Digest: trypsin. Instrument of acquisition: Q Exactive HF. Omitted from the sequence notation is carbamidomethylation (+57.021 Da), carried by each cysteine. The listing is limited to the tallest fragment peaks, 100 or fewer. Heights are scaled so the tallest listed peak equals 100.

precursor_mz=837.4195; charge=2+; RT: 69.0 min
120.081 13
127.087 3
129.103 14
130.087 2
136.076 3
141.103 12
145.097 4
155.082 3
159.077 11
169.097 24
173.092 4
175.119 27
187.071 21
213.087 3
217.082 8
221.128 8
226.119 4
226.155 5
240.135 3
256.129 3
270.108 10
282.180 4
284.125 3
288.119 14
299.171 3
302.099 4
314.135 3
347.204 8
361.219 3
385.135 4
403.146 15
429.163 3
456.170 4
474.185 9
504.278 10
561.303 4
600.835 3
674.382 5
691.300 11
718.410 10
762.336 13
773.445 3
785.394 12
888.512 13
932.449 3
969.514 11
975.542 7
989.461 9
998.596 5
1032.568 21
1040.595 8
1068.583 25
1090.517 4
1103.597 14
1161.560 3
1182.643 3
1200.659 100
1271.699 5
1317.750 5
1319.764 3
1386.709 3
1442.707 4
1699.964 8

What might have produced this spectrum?
DATDAPAGSGLTITLDR, probability 99%

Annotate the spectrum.
175.119	y1
504.278	y4
718.410	y6
888.512	y8
975.542	y9
1032.568	y10
1103.597	y11
1200.659	y12
600.835	y12²⁺
1271.699	y13
1386.709	y14
187.071	b2
288.119	b3
403.146	b4
474.185	b5
1182.643	y12-H2O
270.108	b3-H2O
385.135	b4-H2O
456.170	b5-H2O
159.077	a2
141.103	internal-AP-CO
145.097	internal-AT-CO
155.082	internal-AT-H2O
169.097	internal-AP
173.092	internal-AT
217.082	internal-TD
226.119	internal-PAG
240.135	internal-APA
284.125	internal-DAP
Probably co-isolated: RGDLNSAAIAVPAIATGGIAGGDDATR [z=3] - y3 347.204, y7 691.300, y8 762.336, b8 785.394, y10 932.449, b10 969.514, y11 989.461, b11 1068.583, y12 1090.517